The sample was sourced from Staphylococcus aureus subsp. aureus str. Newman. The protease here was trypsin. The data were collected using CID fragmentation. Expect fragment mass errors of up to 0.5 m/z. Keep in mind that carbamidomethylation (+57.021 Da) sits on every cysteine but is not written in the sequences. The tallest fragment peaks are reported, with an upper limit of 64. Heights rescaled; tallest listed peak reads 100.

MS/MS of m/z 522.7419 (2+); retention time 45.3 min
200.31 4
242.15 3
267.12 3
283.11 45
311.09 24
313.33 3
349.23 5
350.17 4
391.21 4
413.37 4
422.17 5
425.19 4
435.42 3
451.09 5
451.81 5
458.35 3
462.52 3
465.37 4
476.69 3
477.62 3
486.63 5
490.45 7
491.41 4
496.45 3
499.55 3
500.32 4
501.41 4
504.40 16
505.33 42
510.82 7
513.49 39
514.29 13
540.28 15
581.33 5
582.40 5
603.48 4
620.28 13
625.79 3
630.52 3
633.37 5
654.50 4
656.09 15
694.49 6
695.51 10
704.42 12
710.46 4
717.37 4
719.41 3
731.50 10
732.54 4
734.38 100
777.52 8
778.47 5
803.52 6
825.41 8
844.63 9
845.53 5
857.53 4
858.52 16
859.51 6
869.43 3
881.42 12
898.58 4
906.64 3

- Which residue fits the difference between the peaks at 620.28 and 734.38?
  The separation is 114.10, consistent with asparagine (N) at residue mass 114.04.

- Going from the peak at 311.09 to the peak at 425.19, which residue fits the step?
  The residue mass of asparagine (N) is 114.04, which matches the gap of 114.10.

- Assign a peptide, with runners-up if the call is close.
  YFNDPNFK (confident)

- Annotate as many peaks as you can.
  734.38 is y6 | 283.11 is a2 | 505.33 is y4 | 513.49 is p-H2O²⁺ | 311.09 is b2 | 540.28 is b4 | 620.28 is y5 | 881.42 is y7 | 391.21 is y3-NH3 | 425.19 is b3 | 717.37 is y6-NH3

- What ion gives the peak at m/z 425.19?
  At m/z 425.19: b3, corresponding to the first 3 residues (YFN), charge 1+.

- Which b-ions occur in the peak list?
  b2, b3 and b4.

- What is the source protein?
  phosphoglycerate mutase (2,3-diphosphoglycerate-dependent) (NWMN_0367, A0A0H3K6X8), residues 108 to 115.

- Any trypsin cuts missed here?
  None present.